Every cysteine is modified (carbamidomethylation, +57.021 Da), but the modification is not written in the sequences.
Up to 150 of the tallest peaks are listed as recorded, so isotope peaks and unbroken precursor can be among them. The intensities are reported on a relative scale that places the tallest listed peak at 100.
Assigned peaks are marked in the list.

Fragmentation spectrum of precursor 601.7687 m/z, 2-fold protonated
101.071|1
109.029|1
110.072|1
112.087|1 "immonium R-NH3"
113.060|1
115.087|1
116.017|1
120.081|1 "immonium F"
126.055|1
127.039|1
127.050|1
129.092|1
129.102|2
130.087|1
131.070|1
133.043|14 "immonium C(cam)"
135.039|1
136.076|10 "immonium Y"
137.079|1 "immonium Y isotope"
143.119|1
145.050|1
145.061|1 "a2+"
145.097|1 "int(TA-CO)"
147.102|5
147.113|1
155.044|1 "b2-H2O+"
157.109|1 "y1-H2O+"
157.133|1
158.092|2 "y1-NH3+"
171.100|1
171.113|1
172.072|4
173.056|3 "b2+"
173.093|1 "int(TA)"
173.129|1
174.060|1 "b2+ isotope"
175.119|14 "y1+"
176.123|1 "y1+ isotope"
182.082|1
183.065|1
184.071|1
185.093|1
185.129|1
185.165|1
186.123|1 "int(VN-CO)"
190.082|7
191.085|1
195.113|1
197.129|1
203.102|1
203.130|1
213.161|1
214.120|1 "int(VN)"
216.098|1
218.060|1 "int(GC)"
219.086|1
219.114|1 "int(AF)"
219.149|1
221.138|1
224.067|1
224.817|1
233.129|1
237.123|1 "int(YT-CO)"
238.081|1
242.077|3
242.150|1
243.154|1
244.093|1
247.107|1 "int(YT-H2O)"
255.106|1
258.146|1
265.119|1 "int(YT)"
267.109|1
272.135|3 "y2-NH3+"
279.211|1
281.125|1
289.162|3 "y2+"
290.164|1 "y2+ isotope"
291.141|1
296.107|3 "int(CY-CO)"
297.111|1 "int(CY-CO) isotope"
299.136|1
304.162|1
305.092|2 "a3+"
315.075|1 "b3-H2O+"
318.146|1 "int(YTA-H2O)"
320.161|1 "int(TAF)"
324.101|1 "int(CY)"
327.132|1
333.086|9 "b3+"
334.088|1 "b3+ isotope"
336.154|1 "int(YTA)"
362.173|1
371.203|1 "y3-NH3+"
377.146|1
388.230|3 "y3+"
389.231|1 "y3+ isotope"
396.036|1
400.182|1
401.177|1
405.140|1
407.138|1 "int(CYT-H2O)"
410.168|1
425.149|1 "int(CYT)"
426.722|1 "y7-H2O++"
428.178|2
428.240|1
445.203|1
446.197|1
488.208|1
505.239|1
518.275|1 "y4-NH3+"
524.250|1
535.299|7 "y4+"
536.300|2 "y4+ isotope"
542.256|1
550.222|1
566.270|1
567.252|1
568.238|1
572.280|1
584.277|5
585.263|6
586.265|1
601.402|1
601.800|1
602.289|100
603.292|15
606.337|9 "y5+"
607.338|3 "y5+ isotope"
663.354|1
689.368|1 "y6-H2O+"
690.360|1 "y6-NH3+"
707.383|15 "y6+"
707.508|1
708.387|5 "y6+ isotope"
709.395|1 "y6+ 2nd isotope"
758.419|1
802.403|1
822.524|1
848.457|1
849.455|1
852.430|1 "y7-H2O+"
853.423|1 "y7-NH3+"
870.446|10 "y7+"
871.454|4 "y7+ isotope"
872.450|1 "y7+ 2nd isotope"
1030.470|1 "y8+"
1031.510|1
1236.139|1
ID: DGCYTAFVNR 0.99
Mods: only the fixed ones | Explained intensity: 43% | Bonds covered: 8 of 9 | Species: Chlamydomonas reinhardtii | Observed mass: 1201.523 Da | Order not shown by the fragments: D1-G2

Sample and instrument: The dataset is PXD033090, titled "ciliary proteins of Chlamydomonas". The sample originates from Chlamydomonas reinhardtii. Recorded for this sample: strain: 21gr (CC-1690, mt+); genotype: wild type; material: cilia. Digestion of the proteins employed trypsin. The instrument was Q Exactive HF, and the fragmentation method was HCD.